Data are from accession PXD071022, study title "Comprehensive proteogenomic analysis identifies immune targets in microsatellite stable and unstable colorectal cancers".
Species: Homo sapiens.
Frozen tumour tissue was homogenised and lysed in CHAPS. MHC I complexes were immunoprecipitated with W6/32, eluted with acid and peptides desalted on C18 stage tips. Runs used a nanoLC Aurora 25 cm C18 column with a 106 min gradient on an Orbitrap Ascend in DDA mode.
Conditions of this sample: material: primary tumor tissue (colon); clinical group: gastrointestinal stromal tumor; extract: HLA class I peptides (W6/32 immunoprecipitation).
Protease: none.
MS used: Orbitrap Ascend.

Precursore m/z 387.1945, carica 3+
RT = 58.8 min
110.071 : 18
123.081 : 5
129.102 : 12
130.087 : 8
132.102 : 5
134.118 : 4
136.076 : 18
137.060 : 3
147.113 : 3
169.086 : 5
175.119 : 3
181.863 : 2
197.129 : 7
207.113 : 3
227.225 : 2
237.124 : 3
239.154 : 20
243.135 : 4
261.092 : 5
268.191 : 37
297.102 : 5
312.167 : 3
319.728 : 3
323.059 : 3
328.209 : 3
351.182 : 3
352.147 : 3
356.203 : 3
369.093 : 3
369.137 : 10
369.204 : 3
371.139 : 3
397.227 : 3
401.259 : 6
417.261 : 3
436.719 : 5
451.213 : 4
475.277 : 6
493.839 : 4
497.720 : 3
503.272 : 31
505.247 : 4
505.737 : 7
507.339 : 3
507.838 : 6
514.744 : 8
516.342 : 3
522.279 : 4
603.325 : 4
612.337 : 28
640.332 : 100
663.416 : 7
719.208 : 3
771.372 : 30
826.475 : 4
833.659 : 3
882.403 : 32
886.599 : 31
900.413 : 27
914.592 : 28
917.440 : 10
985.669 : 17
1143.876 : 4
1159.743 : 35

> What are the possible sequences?
RQAFHMEQL
Probability: 99%

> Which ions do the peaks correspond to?
132.102 is y1 | 356.203 is b3 | 503.272 is b4 | 640.332 is b5 | 771.372 is b6 | 900.413 is b7 | 514.744 is b8^2 | 243.135 is y2-17 | 882.403 is b7-18 | 505.737 is b8-18^2 | 328.209 is a3 | 475.277 is a4 | 612.337 is a5 | 110.071 is imm(H)

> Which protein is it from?
SWI/SNF complex subunit SMARCC2 (SMARCC2, Q8TAQ2), residues 931 to 939.